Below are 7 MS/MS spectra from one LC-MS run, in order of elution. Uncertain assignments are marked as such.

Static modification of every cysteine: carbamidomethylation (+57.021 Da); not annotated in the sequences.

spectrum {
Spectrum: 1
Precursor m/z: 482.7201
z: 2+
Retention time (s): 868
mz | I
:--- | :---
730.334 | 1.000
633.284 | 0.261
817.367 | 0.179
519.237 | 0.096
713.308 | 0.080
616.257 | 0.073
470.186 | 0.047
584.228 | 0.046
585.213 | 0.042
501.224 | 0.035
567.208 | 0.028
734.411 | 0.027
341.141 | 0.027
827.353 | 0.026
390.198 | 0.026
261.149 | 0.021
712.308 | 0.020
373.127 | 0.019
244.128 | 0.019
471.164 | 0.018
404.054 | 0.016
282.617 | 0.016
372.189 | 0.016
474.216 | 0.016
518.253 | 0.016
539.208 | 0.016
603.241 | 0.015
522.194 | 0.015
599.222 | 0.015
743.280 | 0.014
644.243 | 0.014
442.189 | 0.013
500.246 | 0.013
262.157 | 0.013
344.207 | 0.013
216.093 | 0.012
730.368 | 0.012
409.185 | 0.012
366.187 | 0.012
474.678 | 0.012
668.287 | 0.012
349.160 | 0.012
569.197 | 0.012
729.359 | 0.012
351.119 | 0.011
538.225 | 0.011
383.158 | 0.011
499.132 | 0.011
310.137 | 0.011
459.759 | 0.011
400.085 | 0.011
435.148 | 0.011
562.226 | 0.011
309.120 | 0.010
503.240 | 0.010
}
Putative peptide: FSPNEQ(+0.98)NK
Reliability: strong
Close rivals: FSPNEQN(+0.98)K (very weak)
The site of the modification is ambiguous.
Monoisotopic mass: 963.4298 Da
Error: -4.3 ppm
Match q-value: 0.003
Source protein: Glutamyl endopeptidase (sspA, P0C1U8)
Order not fixed by the main ion series: Q6-K8
Explained peaks under the best match:
mz,ion
244.128,y2-NH3
372.189,y3-H2O
390.198,y3
409.185,y7++
470.186,internal PNEQ(+0.98)
501.224,y4-H2O
519.237,y4
584.228,internal PNEQ(+0.98)N
616.257,y5-NH3
633.284,y5
713.308,y6-NH3
730.334,y6
817.367,y7

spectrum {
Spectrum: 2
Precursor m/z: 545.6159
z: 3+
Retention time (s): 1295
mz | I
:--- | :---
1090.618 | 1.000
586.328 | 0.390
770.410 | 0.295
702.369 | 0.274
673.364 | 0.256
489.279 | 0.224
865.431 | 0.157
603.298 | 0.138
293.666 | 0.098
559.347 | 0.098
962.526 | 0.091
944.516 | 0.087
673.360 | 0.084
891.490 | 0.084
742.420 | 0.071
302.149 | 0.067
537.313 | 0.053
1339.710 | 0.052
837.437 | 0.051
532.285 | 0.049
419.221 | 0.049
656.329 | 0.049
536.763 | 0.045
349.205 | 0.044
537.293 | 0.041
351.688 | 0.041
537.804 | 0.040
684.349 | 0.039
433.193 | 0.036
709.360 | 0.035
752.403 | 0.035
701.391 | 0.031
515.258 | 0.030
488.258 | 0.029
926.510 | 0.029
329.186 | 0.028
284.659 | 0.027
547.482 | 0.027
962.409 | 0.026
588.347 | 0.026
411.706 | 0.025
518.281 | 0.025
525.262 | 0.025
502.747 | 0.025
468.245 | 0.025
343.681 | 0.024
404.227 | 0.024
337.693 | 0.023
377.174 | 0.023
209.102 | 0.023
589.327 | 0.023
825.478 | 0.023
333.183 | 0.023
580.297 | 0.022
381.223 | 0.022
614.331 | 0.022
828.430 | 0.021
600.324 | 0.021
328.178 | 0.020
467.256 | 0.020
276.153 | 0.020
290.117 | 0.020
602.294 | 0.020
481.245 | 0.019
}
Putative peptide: AHSHLGVYPSPGVSAR
Reliability: very strong
Monoisotopic mass: 1633.8325 Da
Error: -4.0 ppm
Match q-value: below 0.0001
Source protein: Imidazolonepropionase related amidohydrolase (CCNA_02050, A0A0H3C824)
Order not fixed by the main ion series: A1-H2, L5-G6, S14-R16
Explained peaks:
mz,ion
209.102,b2
284.659,y6-H2O++
293.666,y6++
302.149,b6++
328.178,y7-H2O++
333.183,y3
351.688,b7++
433.193,b4
489.279,y5
525.262,b10++
586.328,y6
602.294,b12++
603.298,b6
656.329,y7-NH3
673.364,y7
684.349,b7-H2O
702.369,b7
752.403,y8-H2O
770.410,y8
837.437,a8
865.431,b8
1339.710,y13

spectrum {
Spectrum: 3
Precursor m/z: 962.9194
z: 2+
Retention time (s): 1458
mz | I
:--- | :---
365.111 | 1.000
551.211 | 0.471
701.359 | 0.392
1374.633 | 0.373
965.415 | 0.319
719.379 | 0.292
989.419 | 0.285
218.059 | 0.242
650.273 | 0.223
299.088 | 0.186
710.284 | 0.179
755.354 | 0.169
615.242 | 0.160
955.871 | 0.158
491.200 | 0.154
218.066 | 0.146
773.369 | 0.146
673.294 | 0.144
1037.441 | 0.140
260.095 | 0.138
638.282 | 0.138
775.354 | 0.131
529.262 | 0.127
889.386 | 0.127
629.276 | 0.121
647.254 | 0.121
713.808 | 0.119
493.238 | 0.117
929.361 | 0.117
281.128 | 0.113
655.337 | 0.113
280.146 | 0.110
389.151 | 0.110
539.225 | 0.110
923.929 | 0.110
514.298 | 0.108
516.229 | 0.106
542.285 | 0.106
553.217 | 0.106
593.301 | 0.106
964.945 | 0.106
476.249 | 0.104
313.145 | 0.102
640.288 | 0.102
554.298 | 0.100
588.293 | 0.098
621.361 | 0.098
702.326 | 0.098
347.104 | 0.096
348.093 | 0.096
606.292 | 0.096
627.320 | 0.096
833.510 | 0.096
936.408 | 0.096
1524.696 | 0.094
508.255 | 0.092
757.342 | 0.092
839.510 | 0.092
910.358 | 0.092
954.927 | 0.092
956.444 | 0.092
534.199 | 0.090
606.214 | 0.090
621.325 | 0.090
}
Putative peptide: TIQQACADTGTQVSVCGE
Reliability: strong
Monoisotopic mass: 1923.8302 Da
Error: -3.1 ppm
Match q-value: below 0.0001
Source protein: phosphoenolpyruvate--protein phosphotransferase (ptsP, A0A0H3C823)
Order not fixed by the main ion series: T1-A5, G10-Q12, S14-V15, C16-E18
Explained peaks:
mz,ion
347.104,y3-H2O
365.111,y3
514.298,a5
542.285,b5
551.211,y5
650.273,y6
702.326,b6
755.354,b7-H2O
773.369,b7
936.408,y9
989.419,b9
1037.441,y10
1374.633,b13

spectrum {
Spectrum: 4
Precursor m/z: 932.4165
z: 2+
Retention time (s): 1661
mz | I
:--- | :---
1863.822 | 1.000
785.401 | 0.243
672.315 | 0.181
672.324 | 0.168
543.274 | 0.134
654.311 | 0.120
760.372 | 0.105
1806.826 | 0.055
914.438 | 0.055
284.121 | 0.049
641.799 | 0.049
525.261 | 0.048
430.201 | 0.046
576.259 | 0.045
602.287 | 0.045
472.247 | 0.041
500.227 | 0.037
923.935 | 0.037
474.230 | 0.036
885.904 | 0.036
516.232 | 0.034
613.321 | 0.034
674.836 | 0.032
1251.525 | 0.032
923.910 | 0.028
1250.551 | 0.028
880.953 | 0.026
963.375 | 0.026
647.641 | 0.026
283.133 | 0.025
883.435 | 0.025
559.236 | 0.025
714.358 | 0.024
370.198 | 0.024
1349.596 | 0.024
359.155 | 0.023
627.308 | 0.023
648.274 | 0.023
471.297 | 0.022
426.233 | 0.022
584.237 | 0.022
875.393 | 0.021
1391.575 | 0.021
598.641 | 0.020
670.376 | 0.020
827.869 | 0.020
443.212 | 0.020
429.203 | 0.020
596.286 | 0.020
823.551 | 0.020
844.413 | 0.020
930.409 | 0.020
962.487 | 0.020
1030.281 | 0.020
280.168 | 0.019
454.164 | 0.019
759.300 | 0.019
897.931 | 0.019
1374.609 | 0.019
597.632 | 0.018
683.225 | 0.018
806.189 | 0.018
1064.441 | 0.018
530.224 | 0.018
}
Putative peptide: PNAMTVSTVDADGMPDSR
Reliability: weak
Explained peaks:
mz,ion
474.230,y4
596.286,b6-H2O
759.300,y7-H2O
883.435,b9-H2O
923.910,prec-NH3++
963.375,y9
1250.551,y12
1349.596,y13
1863.822,prec

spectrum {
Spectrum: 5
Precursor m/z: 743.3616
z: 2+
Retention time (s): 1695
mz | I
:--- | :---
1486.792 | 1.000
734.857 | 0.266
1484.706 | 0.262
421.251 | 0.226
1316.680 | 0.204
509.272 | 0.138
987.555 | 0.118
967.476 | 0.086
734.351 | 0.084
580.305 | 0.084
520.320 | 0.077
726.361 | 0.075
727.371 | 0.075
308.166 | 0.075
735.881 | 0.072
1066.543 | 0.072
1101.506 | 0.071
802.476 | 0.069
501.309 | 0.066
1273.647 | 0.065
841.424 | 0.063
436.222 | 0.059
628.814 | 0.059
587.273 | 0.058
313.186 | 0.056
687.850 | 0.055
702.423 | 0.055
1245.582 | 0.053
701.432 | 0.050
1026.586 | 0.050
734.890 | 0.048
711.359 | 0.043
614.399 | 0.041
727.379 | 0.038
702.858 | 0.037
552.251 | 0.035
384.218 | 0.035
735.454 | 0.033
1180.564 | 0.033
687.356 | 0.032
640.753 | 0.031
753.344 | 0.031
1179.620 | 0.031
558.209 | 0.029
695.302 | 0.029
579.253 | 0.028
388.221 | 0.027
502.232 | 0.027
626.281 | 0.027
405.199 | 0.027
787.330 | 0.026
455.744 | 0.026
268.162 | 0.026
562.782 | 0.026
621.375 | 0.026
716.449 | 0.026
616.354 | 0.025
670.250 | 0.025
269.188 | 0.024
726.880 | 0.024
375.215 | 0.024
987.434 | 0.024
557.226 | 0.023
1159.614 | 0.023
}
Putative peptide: QLAANM(+15.99)NFASFQK
Reliability: moderate
Explained peaks:
mz,ion
313.186,b3
384.218,b4
509.272,y4
580.305,y5
587.273,y10++
711.359,prec-CH4SO++
727.379,y6
734.351,prec-H2O++
734.857,prec-NH3++
841.424,y7

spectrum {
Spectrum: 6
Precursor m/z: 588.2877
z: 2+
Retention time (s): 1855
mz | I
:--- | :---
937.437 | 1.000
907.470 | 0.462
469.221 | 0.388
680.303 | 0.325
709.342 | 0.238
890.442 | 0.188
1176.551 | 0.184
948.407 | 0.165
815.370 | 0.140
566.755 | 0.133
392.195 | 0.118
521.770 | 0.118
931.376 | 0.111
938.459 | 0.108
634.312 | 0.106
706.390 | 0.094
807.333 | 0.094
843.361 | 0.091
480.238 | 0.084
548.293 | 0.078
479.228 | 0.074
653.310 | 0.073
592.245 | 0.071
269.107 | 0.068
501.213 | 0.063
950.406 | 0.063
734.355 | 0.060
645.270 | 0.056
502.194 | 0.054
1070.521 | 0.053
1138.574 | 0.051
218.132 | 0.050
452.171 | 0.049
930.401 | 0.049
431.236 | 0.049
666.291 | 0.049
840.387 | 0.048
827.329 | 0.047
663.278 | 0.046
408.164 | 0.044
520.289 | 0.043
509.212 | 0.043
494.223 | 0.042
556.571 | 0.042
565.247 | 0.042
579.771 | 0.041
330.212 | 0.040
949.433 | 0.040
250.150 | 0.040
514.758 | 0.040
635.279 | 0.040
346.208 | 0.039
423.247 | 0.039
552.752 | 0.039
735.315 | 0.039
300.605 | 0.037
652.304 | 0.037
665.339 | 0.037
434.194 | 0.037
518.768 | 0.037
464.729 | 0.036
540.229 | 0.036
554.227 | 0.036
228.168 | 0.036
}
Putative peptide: VKPFFSSNYS
Reliability: moderate
Explained peaks:
mz,ion
228.168,b2
452.171,y4-H2O
579.771,prec-NH3++
706.390,b6
890.442,b8-NH3
907.470,b8
930.401,y8-H2O
931.376,y8-NH3
948.407,y8
1070.521,b9

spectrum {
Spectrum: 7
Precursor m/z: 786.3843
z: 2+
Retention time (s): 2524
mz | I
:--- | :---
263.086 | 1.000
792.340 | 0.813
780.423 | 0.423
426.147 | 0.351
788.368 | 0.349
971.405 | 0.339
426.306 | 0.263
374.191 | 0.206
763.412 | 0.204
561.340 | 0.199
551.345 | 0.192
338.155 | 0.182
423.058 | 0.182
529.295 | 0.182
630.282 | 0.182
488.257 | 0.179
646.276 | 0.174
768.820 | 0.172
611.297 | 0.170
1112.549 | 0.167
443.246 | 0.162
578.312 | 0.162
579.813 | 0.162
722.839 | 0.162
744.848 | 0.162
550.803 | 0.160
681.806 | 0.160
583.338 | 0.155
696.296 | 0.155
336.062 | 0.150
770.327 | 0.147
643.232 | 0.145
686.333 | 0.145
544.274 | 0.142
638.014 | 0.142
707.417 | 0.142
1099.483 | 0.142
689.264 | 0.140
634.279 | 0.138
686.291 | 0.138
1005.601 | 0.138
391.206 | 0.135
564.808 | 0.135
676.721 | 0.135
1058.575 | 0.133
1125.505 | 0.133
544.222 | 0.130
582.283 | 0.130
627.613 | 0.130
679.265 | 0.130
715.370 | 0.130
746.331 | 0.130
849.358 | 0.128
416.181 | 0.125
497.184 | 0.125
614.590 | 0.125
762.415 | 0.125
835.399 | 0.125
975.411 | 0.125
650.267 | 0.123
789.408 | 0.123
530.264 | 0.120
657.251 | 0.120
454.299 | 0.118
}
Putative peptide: LLNLPDNPPTAYDE
Reliability: strong
Monoisotopic mass: 1570.7515 Da
Error: +1.6 ppm
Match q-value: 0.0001
Source protein: Lipoprotein (CCNA_03168, A0A0H3CE45)
Order not fixed by the main ion series: L1-L4, D6-N7, P8-T10, D13-E14
Explained peaks:
mz,ion
263.086,y2
426.147,y3
426.306,a4
454.299,b4
497.184,y4
551.345,b5
762.415,b7-H2O
780.423,b7
792.340,y7

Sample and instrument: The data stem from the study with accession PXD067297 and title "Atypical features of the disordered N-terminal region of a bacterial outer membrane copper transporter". Taxon: Caulobacter vibrioides NA1000. Recorded for this sample: strain: NA1000; medium: PYE. Digestion was done with trypsin. The peptides were measured on timsTOF Pro.